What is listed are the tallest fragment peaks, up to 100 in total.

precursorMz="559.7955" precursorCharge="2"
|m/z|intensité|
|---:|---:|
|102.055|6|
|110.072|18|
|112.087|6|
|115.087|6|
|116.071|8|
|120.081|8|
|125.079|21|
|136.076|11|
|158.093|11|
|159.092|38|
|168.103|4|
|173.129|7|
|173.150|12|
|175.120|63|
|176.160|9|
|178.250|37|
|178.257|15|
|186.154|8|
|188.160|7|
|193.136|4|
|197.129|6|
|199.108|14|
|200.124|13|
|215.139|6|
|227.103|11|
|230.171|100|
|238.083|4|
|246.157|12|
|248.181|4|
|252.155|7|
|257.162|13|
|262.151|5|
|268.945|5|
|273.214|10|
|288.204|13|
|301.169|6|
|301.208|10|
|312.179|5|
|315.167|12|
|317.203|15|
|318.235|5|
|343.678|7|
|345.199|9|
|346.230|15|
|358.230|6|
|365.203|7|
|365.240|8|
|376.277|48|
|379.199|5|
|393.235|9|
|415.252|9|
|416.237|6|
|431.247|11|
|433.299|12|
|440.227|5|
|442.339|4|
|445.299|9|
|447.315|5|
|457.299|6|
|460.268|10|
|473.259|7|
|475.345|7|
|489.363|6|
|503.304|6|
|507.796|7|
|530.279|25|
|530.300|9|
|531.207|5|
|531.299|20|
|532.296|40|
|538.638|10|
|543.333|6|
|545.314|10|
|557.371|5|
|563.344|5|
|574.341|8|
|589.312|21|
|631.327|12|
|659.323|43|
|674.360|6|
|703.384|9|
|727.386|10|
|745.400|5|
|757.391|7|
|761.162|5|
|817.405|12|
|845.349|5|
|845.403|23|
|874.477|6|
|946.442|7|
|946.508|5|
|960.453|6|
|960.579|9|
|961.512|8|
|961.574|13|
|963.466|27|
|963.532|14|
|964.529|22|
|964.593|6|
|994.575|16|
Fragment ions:
230.171 intact tag
175.120 y1
659.323 b4
159.092 Imm-W
530.279 b3
845.403 b5
589.312 y4
257.162 y2-NH3
817.405 a5
631.327 a4
158.093 y1-NH3
460.268 y3
415.252 b2
102.055 Imm-E
112.087 Imm-R-NH3
Best match: (+229.16)-GQDEWVR
How sure: highly likely
Other possibilities: none close
Modified residues: a TMT 6/10/11-plex tag on the N-terminus
Calculated monoisotopic mass: 1117.5719 Da
Explained intensity: 31%
Observed mass: 1117.576 Da

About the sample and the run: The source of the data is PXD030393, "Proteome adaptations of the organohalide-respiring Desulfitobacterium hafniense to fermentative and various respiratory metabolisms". The sample is from Desulfitobacterium hafniense DCB-2. Sample details: strain: DCB-2; material: cells; extract: OFF-Gel peptide fraction; fraction: 01. Protease used: trypsin. Data were collected with HCD fragmentation on Orbitrap Fusion Lumos.